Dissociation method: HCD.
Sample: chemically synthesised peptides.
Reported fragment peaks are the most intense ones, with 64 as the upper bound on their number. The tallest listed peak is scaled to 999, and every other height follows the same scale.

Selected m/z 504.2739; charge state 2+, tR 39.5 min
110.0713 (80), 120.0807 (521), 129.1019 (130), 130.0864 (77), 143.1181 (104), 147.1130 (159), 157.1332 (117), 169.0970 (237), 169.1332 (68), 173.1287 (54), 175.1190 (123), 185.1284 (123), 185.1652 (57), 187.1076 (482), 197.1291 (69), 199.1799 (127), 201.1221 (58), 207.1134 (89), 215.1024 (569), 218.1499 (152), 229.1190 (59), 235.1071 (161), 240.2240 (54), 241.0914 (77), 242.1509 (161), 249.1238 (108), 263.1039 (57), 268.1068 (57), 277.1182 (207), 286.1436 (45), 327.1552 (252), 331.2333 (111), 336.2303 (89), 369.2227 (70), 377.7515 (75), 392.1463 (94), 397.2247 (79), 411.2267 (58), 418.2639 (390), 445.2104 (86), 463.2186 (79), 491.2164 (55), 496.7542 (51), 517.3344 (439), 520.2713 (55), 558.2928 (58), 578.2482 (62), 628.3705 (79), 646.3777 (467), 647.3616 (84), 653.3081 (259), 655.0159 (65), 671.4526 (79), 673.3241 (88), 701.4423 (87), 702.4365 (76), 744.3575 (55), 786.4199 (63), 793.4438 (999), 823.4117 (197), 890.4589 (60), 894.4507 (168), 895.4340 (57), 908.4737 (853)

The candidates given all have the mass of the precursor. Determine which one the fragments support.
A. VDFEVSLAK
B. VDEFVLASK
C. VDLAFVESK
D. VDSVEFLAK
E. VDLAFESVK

Pick A, VDFEVSLAK. b and y ions with a match: 11 for A, 8 for B, 5 for C, 7 for D and 5 for E.

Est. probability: 0.99
Fragment annotation: immonium F 120.08, y1-H2O 129.10, y1-NH3 130.09, y1 147.11, internal LA-CO 157.13, internal LA 185.13, a2 187.11, y2-NH3 201.12, b2 215.10, y2 218.15, internal EV 229.12, internal DF-CO 235.11, internal FE-CO 249.12, internal DF 263.10, internal FE 277.12, y3 331.23, internal DFE 392.15, y7++ 397.22, y4 418.26, a4 463.22, b4 491.22, y5 517.33, y6-H2O 628.37, y6 646.38, y7 793.44, y8-H2O 890.46, y8 908.47